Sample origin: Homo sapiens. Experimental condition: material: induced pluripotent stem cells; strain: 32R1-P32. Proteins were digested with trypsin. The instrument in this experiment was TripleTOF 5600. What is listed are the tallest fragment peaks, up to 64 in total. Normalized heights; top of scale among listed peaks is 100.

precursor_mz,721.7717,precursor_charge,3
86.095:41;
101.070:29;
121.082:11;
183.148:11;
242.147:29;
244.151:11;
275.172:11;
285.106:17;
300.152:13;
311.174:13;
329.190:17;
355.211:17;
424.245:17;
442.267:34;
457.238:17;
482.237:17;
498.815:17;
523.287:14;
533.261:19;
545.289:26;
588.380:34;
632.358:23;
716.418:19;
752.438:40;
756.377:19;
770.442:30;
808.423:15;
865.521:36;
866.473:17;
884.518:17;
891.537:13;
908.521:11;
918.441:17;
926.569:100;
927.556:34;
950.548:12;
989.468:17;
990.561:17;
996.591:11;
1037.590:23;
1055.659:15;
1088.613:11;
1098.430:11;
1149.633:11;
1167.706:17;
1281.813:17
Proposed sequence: QISQSILLLLQPLQTVIQK (confidence 0.90)
Mods: none; Formula: C99H175N25O28; Calculated monoisotopic mass: 2162.3038 Da; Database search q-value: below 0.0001; Protein: Glomulin (GLMN, Q92990); Organism: Homo sapiens
Assigned peaks:
| m/z | ion |
|---|---|
| 86.095 | L/I immonium |
| 101.070 | a1+ |
| 242.147 | b2+ |
| 275.172 | y2+ |
| 311.174 | b3-H2O+ |
| 442.267 | int. QSIL |
| 457.238 | b4+ |
| 588.380 | y5+ |
| 716.418 | y6+ |
| 752.438 | b7-H2O+ |
| 770.442 | b7+ |
| 865.521 | b8-H2O+ |
| 926.569 | y8+ |
| 996.591 | b9+ |
| 1037.590 | y9-NH3+ |
| 1167.706 | y10+ |